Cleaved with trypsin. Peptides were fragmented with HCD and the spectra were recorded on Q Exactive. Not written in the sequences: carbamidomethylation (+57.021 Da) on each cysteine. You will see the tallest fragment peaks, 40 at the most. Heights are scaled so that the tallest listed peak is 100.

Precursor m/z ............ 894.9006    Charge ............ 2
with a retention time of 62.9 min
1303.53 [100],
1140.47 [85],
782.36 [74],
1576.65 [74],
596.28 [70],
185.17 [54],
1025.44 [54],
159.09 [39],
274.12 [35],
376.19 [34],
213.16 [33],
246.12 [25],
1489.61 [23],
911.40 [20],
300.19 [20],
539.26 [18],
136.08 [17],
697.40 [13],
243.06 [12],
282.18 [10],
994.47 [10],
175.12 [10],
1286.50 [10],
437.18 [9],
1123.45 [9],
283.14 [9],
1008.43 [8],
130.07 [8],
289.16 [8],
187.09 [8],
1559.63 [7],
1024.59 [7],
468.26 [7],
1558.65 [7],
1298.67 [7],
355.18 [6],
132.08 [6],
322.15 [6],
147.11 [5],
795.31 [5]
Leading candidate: IVSWYDNEWGYSNR - 99%
Calculated mass: 1787.7903 Da; Precursor mass error: -2.1 ppm; Intensity explained: 89%; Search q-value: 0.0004; Neutral mass: 1787.787 Da; Order taken from the database: I1-V2
Peak identities: 1303.53: y10, 1140.47: y9, 782.36: y6, 1576.65: y12, 596.28: y5, 185.17: a2, 1025.44: y8, 159.09: imm W, 274.12: int SW, 376.19: y3, 213.16: b2, 246.12: int SW-CO, 1489.61: y11, 911.40: y7, 300.19: b3, 539.26: y4, 136.08: imm Y, 282.18: b3-H2O, 175.12: y1, 1286.50: y10-NH3, 437.18: int SWY, 1123.45: y9-NH3, 289.16: y2, 1559.63: y12-NH3, 468.26: b4-H2O, 1558.65: y12-H2O